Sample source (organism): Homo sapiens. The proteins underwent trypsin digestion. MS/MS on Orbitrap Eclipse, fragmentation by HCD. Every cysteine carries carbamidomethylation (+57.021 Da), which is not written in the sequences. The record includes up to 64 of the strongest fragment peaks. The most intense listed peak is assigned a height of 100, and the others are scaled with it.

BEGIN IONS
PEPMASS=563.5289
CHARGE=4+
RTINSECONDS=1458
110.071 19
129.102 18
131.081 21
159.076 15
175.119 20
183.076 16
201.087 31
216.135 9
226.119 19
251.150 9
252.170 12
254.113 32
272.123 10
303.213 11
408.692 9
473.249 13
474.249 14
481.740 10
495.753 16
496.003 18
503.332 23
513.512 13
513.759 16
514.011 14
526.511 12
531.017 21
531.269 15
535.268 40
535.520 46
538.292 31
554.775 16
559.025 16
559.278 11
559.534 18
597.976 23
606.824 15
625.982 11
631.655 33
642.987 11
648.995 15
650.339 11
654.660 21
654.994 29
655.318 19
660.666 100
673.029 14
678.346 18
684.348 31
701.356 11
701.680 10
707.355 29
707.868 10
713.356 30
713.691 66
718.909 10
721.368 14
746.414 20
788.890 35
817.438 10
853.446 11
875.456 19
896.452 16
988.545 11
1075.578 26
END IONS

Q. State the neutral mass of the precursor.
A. It is 2250.086 Da, since (m/z − 1.00728) × 4 gives that value.

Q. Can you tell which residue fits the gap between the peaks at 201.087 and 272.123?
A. The peaks are 71.036 apart, matching alanine (A) with residue mass 71.037.

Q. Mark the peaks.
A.
* 175.119 = y1
* 303.213 = y2
* 503.332 = y4
* 252.170 = y4^2
* 746.414 = y6
* 875.456 = y7
* 988.545 = y8
* 1075.578 = y9
* 538.292 = y9^2
* 606.824 = y10^2
* 650.339 = y11^2
* 707.355 = y12^2
* 788.890 = y13^2
* 896.452 = y15^2
* 597.976 = y15^3
* 631.655 = y16^3
* 660.666 = y17^3
* 495.753 = y17^4
* 684.348 = y18^3
* 513.512 = y18^4
* 713.356 = y19^3
* 535.268 = y19^4
* 201.087 = b2
* 272.123 = b3
* 183.076 = b2-H2O
* 254.113 = b3-H2O
* 559.025 = parent-H2O^4
* 559.278 = parent-NH3^4
* 131.081 = SA-CO internal
* 159.076 = SA internal
* 216.135 = SK internal
* 110.071 = immonium H
* 496.003 = y17^4 M+1
* 513.759 = y18^4 M+1
* 514.011 = y18^4 M+2
* 535.520 = y19^4 M+1
* 559.534 = parent-NH3^4 M+1
* 713.691 = y19^3 M+1

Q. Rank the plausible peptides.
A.
1. (ac)-ASASTSKYNSHSLENESIKR (99%)